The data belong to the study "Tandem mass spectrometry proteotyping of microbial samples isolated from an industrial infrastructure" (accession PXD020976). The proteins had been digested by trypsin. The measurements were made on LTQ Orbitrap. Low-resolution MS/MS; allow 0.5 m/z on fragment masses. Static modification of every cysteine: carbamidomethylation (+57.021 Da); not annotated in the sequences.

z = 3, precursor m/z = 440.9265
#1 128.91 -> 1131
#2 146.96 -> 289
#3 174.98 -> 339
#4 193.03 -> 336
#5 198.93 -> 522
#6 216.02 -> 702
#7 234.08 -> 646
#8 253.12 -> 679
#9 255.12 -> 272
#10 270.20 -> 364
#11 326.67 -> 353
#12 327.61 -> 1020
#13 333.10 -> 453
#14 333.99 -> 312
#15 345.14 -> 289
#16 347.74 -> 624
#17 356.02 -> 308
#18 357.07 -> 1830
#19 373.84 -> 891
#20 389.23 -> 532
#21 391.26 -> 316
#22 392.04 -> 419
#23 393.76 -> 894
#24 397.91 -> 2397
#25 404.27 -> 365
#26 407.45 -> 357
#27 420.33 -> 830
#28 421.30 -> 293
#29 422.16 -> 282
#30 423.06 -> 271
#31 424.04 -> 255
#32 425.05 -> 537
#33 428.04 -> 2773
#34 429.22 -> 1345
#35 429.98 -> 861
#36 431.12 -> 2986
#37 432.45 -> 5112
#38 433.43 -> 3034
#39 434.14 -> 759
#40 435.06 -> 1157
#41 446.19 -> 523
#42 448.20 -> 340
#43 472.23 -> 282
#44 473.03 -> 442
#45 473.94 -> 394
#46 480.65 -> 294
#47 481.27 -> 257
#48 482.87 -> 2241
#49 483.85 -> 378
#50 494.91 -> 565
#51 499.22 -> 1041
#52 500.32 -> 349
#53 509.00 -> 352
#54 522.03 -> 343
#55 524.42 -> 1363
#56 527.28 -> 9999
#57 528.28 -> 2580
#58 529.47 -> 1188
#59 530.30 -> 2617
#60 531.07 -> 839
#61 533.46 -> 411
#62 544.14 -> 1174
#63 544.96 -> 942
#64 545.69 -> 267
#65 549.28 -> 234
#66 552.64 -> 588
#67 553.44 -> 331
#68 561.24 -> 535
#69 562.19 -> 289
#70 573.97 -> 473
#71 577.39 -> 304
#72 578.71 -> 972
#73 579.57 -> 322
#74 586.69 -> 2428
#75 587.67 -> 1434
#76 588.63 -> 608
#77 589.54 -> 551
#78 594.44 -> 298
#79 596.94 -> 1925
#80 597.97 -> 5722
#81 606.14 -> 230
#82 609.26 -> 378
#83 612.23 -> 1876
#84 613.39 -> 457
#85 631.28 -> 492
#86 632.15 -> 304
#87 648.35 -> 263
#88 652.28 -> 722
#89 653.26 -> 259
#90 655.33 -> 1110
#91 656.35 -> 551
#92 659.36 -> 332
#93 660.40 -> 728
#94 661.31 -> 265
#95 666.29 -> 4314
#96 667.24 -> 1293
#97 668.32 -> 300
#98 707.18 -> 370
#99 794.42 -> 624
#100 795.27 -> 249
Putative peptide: RAEAVKGYLVSK [99%]
PTMs: none; Molecular formula: C59H101N17O17; Theoretical neutral mass: 1319.7561 Da; Precursor mass error: +1.2 ppm; Order taken from the database: R1-E3
Annotated peaks: b5 at 527.28, y6 at 666.29, b4 at 428.04, b5+i at 528.28, y7^2 at 397.91, y9^2 at 482.87, b3 at 357.07, y6+i at 667.24, b10^2 at 544.14, prec-H2O^3 at 435.06, b6 at 655.33, a5 at 499.22, b11-H2O^2 at 578.71, y2-H2O at 216.02, y2 at 234.08, y7 at 794.42, b6+i at 656.35, y4 at 446.19, y3 at 333.10, y5 at 609.26, y1 at 146.96, y7+i at 795.27